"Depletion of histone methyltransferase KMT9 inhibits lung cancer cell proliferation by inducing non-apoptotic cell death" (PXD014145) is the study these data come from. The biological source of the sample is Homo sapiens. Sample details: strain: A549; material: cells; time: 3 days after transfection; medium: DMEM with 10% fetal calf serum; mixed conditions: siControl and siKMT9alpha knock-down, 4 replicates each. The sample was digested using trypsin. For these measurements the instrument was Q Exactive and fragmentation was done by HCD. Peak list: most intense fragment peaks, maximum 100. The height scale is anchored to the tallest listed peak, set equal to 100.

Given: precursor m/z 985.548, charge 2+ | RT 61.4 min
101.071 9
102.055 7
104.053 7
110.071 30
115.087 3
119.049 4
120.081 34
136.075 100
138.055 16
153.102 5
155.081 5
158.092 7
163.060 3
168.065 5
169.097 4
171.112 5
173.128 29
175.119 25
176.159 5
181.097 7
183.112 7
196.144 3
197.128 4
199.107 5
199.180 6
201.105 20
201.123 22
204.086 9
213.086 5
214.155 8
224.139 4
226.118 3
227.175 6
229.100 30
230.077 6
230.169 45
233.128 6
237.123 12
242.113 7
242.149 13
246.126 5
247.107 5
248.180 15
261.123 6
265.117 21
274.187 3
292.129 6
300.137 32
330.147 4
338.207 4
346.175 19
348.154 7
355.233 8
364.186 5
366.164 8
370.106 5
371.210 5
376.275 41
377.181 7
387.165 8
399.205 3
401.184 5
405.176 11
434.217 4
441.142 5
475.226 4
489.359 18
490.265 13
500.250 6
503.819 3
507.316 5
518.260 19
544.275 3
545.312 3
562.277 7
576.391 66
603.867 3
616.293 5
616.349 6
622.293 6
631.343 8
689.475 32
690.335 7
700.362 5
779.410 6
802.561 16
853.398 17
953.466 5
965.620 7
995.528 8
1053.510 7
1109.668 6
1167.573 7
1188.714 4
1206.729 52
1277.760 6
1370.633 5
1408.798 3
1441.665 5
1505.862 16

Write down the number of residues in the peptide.
It contains 16 residues.

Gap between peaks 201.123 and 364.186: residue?
With a residue mass of 163.063, tyrosine (Y) matches the gap of 163.063.

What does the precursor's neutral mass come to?
With 1.00728 as the proton mass, (m/z − 1.00728) × 2 = 1969.081 Da.

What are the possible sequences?
VTYTPMAPGSYLISIK[TMT6plex] 99%

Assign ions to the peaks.
376.275 [y1 +K[TMT6plex]] | 489.359 [y2 +I] | 576.391 [y3 +S] | 689.475 [y4 +I] | 802.561 [y5 +L] | 965.620 [y6 +Y] | 1109.668 [y8 +GS] | 1206.729 [y9 +P] | 603.867 [y9^2+] | 1277.760 [y10 +A] | 1408.798 [y11 +M] | 1505.862 [y12 +P] | 201.123 [b2 +VT] | 364.186 [b3 +Y] | 1188.714 [y9-H2O] | 183.112 [b2-H2O] | 346.175 [b3-H2O] | 544.275 [b5-H2O] | 173.128 [a2] | 155.081 [internal PG] | 169.097 [internal AP] | 171.112 [internal TP-CO] | 181.097 [internal TP-H2O] | 199.107 [internal TP] | 199.180 [internal LI-CO] | 201.105 [internal PM-CO] | 226.118 [internal APG] | 227.175 [internal LI] | 229.100 [internal PM] | 237.123 [internal TY-CO] | 242.113 [internal PGS] | 247.107 [internal TY-H2O] | 265.117 [internal TY] | 300.137 [internal PMA] | 330.147 [internal TPM] | 348.154 [internal TYT-H2O] | 366.164 [internal TYT] | 401.184 [internal TPMA] | 405.176 [internal PGSY] | 518.260 [internal PGSYL] | 631.343 [internal PGSYLI] | 104.053 [imm(M)] | 136.075 [imm(Y)] | 230.169 [whole tag]

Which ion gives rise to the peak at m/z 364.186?
For m/z 364.186, the assignment is b3: the first 3 residues (VTY), charge 1+.

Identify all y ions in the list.
y1, y2, y3, y4, y5, y6, y8, y9, y10, y11 and y12.

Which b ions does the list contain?
b2 and b3.

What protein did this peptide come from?
Filamin-A (FLNA, P21333), residues 2485 to 2500.